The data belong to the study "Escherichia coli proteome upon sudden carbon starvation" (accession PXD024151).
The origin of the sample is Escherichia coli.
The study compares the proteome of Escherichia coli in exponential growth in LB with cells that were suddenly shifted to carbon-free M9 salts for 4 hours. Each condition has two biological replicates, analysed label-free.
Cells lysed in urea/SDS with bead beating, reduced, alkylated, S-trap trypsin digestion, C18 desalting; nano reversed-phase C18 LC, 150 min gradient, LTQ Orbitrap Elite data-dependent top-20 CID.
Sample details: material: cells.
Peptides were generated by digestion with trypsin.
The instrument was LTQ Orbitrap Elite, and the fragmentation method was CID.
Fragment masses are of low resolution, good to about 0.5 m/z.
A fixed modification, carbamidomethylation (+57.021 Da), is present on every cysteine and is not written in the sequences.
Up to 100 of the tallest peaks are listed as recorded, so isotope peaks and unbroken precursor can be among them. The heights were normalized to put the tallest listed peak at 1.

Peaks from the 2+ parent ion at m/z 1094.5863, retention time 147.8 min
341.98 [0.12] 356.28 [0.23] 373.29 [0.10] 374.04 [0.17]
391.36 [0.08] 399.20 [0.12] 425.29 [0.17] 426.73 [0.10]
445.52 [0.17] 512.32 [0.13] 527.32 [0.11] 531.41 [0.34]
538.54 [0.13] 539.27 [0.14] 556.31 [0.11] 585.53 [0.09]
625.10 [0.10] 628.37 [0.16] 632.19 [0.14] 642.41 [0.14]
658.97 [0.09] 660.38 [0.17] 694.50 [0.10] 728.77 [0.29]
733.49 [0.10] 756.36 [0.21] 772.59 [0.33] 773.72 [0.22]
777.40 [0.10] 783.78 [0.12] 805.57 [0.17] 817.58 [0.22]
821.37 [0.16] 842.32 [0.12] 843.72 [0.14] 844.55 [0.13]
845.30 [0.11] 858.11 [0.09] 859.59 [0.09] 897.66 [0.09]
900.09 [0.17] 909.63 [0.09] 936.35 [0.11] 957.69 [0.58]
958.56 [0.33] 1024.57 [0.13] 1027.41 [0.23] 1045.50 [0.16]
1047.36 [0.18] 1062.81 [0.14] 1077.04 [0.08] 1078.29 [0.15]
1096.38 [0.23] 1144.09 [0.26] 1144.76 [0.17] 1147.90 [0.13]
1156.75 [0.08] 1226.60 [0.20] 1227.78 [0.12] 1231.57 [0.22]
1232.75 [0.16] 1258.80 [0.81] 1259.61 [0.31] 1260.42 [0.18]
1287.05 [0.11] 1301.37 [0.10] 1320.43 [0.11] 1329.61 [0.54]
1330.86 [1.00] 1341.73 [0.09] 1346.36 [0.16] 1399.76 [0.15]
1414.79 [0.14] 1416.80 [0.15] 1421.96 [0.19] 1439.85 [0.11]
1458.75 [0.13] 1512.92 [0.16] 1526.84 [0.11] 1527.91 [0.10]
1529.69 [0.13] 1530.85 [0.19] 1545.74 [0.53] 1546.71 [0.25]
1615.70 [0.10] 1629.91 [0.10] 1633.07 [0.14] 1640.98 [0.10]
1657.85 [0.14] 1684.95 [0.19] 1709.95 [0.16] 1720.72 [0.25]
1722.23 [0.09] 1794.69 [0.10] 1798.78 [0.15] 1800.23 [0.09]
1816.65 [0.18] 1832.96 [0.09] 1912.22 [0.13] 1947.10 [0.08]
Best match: IELISSSEADWNALQSALLK [0.99]
PTMs: none | Formula: C97H158N24O33 | Calculated monoisotopic mass: 2187.1423 Da | Intensity explained: 36% | Bond coverage: 13 of 19 | Source protein: Zinc chaperone YeiR (yeiR, P33030) | Taxon: Escherichia coli | Measured neutral mass: 2187.158 Da | Order not fixed by the main ion series: I1-L3, I4-S5, S16-A17, L18-K20
Peak assignments: y11 at 1258.80, y9 at 957.69, y12 at 1329.61, y14 at 1545.74, y5 at 531.41, y9 13C at 958.56, y7 at 772.59, y11 13C at 1259.61, y14 13C at 1546.71, b3 at 356.28, b11 at 1231.57, b10 at 1045.50, b11 13C at 1232.75, b13-NH3 at 1399.76, b13 at 1416.80, y15 at 1633.07, b15 at 1657.85, y6-NH3 at 642.41, y8 at 843.72, b14 at 1529.69, y13 at 1458.75, b5 at 556.31, y3 at 373.29, b8 at 859.59, y17 at 1832.96